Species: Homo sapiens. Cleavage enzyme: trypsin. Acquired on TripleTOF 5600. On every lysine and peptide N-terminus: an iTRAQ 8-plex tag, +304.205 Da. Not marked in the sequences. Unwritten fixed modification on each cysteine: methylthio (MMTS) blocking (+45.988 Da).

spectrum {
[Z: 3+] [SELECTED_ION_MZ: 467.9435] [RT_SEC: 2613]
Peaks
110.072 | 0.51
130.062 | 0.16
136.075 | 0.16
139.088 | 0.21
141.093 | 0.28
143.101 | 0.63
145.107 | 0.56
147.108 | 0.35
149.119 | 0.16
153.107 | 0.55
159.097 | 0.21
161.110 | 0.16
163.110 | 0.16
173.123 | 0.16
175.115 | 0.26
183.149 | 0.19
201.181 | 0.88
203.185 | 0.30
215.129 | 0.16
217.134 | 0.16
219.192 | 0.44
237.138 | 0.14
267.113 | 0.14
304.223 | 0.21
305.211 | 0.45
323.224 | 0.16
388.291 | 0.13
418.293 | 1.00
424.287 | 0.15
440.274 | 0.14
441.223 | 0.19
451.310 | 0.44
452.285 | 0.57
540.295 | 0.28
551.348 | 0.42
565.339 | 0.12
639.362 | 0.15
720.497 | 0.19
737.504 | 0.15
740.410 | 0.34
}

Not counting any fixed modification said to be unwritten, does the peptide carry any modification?
Nope.

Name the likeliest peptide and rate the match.
LPFTVVHER, probability 0.99

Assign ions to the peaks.
441.223: y(3); 540.295: y(4); 639.362: y(5); 740.410: y(6); 418.293: b(1); 110.072: H immonium